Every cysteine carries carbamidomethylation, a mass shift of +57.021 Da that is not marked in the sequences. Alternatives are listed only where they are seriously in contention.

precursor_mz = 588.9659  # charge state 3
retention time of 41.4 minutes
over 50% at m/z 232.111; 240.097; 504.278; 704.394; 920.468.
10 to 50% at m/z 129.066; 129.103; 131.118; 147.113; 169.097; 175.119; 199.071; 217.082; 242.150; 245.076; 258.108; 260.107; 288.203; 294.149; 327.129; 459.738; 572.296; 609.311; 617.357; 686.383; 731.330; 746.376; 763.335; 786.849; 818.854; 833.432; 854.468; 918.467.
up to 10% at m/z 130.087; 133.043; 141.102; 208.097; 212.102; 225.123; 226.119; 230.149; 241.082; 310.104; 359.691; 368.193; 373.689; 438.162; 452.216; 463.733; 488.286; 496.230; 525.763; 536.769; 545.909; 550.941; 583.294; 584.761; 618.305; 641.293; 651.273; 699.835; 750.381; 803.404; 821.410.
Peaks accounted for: y1-H2O (129.103), y1-NH3 (130.087), a1 (133.043), y1 (147.113), internal PAG (226.119), y2-CH4SO (230.149), a2 (232.111), internal AAV (242.150), b2 (260.107), y2 (294.149), internal PAGAA (368.193), b6++ (373.689), y4 (452.216), y10++ (459.738), b8-H2O++ (463.733), b4 (496.230), b10++ (536.769), b11++ (572.296), p-NH3+++ (583.294), b5 (609.311), y8-CH4SO (686.383), b6 (746.376), y8 (750.381), y9-H2O (803.404), y9 (821.410), y10-CH4SO (854.468), y10 (918.467)
ID: CVVHIHTPAGAAVSAM(+15.99)K
Probability correct: 0.99
PTMs: oxidation on M16
Precursor error: -3.0 ppm
Explained intensity: 34%
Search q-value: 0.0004
Source protein: Alpha-adducin (ADD1, P35611)
Location: 236-252
Organism: Homo sapiens

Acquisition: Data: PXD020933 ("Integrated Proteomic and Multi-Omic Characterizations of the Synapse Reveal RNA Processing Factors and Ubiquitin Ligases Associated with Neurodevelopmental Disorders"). The study covers Homo sapiens and Mus musculus. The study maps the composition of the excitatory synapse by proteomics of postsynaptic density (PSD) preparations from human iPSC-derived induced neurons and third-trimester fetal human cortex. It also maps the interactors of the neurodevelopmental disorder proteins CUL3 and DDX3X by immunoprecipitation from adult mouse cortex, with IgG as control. The proteins were cleaved with trypsin. The peptide ions were fragmented by HCD; the mass spectrometer was Q Exactive.